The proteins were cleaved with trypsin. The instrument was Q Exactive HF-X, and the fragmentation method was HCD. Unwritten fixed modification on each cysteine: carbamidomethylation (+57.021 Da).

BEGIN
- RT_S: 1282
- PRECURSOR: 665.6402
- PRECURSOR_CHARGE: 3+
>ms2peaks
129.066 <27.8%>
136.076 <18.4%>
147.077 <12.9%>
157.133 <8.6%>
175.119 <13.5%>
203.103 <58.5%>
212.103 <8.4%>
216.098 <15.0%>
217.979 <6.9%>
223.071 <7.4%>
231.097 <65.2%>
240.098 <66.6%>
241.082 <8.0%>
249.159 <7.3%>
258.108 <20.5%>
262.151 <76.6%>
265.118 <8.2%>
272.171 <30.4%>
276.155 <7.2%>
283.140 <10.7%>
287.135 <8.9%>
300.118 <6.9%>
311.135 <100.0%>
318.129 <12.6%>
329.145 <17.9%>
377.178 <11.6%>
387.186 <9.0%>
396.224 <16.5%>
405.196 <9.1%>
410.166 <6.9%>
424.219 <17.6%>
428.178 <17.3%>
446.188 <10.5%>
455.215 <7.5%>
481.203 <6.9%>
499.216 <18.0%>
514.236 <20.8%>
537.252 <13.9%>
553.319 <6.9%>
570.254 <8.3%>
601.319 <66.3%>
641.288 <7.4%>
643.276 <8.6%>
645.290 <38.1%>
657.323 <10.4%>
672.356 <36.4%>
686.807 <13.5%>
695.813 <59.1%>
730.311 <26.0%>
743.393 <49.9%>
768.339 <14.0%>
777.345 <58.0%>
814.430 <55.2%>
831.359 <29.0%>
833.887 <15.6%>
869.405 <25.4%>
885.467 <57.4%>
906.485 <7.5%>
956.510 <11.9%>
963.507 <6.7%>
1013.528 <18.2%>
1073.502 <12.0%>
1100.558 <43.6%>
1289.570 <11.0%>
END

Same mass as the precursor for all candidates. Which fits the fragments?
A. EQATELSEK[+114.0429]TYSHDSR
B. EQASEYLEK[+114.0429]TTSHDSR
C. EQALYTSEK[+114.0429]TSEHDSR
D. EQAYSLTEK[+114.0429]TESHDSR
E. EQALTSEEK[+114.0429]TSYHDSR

Candidate C, EQALYTSEK[+114.0429]TSEHDSR.

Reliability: 99%
Peak identities: 175.119 = y1+, 262.151 = y2+, 377.178 = y3+, 514.236 = y4+, 643.276 = y5+, 730.311 = y6+, 831.359 = y7+, 1073.502 = y8+, 537.252 = y8++, 1289.570 = y10+, 645.290 = y10++, 695.813 = y11++, 777.345 = y12++, 833.887 = y13++, 869.405 = y14++, 258.108 = b2+, 329.145 = b3+, 686.807 = y11-H2O++, 768.339 = y12-H2O++, 240.098 = b2-H2O+, 241.082 = b2-NH3+, 311.135 = b3-H2O+, 424.219 = b4-H2O+, 265.118 = internal YT, 136.076 = imm. Y
Likely also present: TESGAAAAAPVEEK (2+), giving 231.097 = b2+, 276.155 = y2+, 318.129 = b3+, 405.196 = y3+, 446.188 = b5+, 601.319 = y5+, 672.356 = y6+, 743.393 = y7+, 814.430 = y8+, 885.467 = y9+, 956.510 = y10+, 1013.528 = y11+, 1100.558 = y12+